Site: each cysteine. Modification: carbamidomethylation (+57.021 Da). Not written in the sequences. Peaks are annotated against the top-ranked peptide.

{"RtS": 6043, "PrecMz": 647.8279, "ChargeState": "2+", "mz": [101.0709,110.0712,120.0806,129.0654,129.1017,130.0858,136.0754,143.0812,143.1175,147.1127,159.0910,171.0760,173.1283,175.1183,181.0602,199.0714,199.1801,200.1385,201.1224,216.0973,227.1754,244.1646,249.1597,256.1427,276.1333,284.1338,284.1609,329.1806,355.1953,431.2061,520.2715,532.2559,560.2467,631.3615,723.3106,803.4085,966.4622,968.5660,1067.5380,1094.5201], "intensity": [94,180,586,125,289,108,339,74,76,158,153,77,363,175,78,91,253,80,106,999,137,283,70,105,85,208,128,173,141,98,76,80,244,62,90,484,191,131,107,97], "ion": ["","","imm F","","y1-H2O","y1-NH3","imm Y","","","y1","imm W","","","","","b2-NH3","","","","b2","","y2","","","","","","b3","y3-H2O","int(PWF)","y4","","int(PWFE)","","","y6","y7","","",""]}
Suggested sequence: TNIYPWFEPK (confidence 99%)
Molecular formula: C64H87N13O16
Calculated mass: 1293.6394 Da
Precursor error: +1.4 ppm
Explained intensity: 60%
Backbone bonds with an ion: 6 of 9
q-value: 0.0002
Protein match: FAS1 domain-containing protein (MEDL_64573, A0A8S3V5S4)
Measured neutral mass: 1293.641 Da
Order not fixed by the main ion series: T1-N2, P5-W6, F7-E8

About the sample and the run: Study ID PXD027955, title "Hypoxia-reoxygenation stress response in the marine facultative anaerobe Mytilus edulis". In terms of species, the sample is from Mytilus edulis. The study tests how isolated mitochondria of the blue mussel respond to acute hypoxia-reoxygenation stress (10 min anoxia then 15 min reoxygenation) compared with normoxic controls. Enriched mitochondrial phosphoproteins were analysed by label-free LC-MS/MS in five biological replicates per condition. Sample conditions: material: digestive gland mitochondria; extract: phosphoprotein enrichment; treatment: hypoxia-reoxygenation (10 min anoxia, 15 min reoxygenation). Digestion protease: trypsin. Recorded on Q Exactive.